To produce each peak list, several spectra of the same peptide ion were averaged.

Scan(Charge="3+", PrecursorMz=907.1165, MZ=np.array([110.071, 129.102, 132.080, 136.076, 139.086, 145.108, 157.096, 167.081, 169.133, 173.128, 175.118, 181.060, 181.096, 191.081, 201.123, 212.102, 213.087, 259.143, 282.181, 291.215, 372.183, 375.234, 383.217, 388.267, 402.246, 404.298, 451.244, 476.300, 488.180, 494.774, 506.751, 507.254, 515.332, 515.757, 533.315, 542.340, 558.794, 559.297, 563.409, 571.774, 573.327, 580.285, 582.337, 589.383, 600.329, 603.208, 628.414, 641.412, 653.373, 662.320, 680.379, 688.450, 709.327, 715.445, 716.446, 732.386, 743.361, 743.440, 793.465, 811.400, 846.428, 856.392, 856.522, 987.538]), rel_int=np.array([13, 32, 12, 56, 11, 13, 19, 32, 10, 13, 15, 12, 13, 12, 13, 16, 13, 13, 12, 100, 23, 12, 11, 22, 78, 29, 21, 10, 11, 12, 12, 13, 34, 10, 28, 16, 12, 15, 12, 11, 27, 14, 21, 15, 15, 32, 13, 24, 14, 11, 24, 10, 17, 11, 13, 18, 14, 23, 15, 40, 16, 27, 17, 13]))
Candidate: [iTRAQ4plex]-THYNTLIEIFNEMIFEEC[Carbamidomethyl]K[iTRAQ4plex], 90%
Modified residues: an iTRAQ 4-plex tag on the N-terminus, carbamidomethylation on C18 and an iTRAQ 4-plex tag on K19
Share of listed intensity explained: 28%
Bond coverage: 8 of 18
Fragment assignments: 291.215 [y1+], 451.244 [y2+], 580.285 [y3+], 709.327 [y4+], 856.392 [y5+], 383.217 [b2+], 987.538 [b7+], 558.794 [b8++], 743.361 [b5-H2O+], 372.183 [b5-H2O++], 110.071 [imm. H], 136.076 [imm. Y], 145.108 [cleaved tag], 559.297 [b8++ M+1]

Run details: Sample species: Plasmodium falciparum. The experiment used HCD for fragmentation.